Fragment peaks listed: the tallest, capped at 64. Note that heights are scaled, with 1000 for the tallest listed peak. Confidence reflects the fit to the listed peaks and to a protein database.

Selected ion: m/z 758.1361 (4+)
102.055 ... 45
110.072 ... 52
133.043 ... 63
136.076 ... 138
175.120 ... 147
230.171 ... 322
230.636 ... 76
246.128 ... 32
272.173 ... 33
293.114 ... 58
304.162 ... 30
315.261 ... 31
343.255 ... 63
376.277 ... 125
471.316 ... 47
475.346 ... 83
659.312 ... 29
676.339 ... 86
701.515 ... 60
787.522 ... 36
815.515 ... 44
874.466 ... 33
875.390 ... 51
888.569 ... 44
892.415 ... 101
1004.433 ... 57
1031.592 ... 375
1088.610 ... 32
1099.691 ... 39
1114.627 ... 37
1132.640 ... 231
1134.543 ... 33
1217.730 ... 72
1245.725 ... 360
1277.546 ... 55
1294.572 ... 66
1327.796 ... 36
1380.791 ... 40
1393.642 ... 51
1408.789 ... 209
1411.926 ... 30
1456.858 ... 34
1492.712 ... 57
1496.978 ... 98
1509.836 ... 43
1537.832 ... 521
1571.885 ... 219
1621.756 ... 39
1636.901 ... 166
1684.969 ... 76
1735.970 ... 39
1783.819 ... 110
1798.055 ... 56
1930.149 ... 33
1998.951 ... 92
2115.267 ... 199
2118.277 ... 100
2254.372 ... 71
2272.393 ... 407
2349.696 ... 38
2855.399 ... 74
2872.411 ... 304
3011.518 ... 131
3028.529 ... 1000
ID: (+229.16)-K(+229.16)NNTDTLYEVVC(+57.02)LESESERER [99%]
Chemical formula: C121[13C]8H211N33[15N]2O46S
Calculated monoisotopic mass: 3028.5177 Da
Mass error: -0.8 ppm
Intensity explained: 52%
Backbone bonds with an ion: 14 of 20
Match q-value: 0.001
Protein's organism: Homo sapiens
Observed mass: 3028.515 Da
Residues whose order the peaks leave open: K1-N3, T4-D5, L13-E14, S15-E16, S17-E18
Fragment assignments:
- b9+, 1537.832
- b5+, 1031.592
- b7+, 1245.725
- intact tag, 230.171
- b6+, 1132.640
- b8+, 1408.789
- b10+, 1636.901
- y1+, 175.120
- imm. Y, 136.076
- y7+, 892.415
- y16+, 1998.951
- y5+, 676.339
- y3++, 230.636
- b20+, 2855.399
- a7+, 1217.730
- y10+, 1294.572
- imm. C(cam), 133.043
- internal-YE, 293.114
- y8-NH3+, 1004.433
- y12+, 1492.712
- y10-NH3+, 1277.546
- y11+, 1393.642
- y7-NH3+, 875.390
- imm. E, 102.055
- b3+, 815.515
- a9+, 1509.836
- a8+, 1380.791
- y13+, 1621.756
- b11+, 1735.970
- b6-H2O+, 1114.627
- a3+, 787.522
- y9+, 1134.543
- y2+, 304.162
- y5-NH3+, 659.312

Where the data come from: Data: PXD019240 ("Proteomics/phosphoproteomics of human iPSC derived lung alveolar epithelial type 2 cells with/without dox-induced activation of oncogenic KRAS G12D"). Organism of origin: Homo sapiens. Conditions of this sample: strain: iPSC line with NKX2-1 GFP and SFTPC tdTomato reporters; material: iPSC-derived alveolar epithelial type 2 cells; genotype: doxycycline-inducible KRAS G12D in AAVS1; extract: whole proteome; tmt mix: doxycycline vs vehicle. Digestion enzyme: trypsin. Recorded on Q Exactive HF-X. Multiply charged fragments may be listed at their singly charged m/z, since the data were charge-deconvoluted.